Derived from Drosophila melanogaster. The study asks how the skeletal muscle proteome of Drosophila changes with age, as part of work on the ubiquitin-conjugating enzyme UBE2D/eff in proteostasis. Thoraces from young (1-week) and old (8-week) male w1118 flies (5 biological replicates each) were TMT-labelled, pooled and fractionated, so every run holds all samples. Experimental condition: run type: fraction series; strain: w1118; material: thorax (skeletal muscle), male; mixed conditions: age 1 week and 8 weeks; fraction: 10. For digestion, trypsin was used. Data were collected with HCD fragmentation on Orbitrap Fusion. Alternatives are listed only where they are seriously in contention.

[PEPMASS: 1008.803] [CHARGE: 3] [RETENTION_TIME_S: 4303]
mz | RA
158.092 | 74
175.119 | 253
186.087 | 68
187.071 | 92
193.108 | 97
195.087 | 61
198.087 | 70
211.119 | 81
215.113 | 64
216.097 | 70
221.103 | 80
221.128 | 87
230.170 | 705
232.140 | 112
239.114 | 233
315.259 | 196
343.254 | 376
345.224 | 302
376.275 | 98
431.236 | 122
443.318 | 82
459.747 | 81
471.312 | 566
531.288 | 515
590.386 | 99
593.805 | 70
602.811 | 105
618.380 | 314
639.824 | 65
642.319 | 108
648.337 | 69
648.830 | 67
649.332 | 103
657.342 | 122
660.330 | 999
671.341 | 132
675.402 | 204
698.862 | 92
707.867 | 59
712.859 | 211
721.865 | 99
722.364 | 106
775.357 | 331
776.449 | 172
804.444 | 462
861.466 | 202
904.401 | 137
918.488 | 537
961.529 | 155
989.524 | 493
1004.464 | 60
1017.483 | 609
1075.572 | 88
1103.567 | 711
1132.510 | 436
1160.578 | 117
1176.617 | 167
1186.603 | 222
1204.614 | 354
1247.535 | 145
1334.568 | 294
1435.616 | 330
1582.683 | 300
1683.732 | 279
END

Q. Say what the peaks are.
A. [(660.330, "y6+"), (1103.567, "b9+"), (230.170, "whole tag"), (1017.483, "y9+"), (471.312, "b2+"), (918.488, "b7+"), (531.288, "y5+"), (989.524, "b8+"), (804.444, "b5+"), (1132.510, "y10+"), (343.254, "b1+"), (1204.614, "b10+"), (775.357, "y7+"), (1435.616, "y13+"), (618.380, "b3+"), (345.224, "y3+"), (1582.683, "y14+"), (1334.568, "y12+"), (1683.732, "y15+"), (175.119, "y1+"), (239.114, "internal TH"), (1186.603, "b10-H2O+"), (712.859, "b12-H2O++"), (675.402, "b4+"), (861.466, "b6+"), (315.259, "a1+"), (776.449, "a5+"), (1176.617, "a10+"), (961.529, "a8+"), (1247.535, "y11+"), (904.401, "y8+"), (671.341, "b11++"), (232.140, "y2+"), (642.319, "y6-H2O+"), (722.364, "b12++ M+1"), (721.865, "b12++"), (590.386, "a3+"), (187.071, "internal GE"), (1075.572, "a9+"), (443.318, "a2+"), (211.119, "internal TH-CO"), (221.103, "internal TH-H2O"), (158.092, "y1-NH3+"), (198.087, "internal NT-H2O"), (216.097, "internal NT"), (186.087, "internal AN"), (215.113, "y2-NH3+"), (1004.464, "b17++")]

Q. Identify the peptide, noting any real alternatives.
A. [TMT6plex]-LQFGEGGANTHTFTSDDLEDEGEIGR, 0.99

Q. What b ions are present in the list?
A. b1, b2, b3, b4, b5, b6, b7, b8, b9, b10, b11, b12 and b17.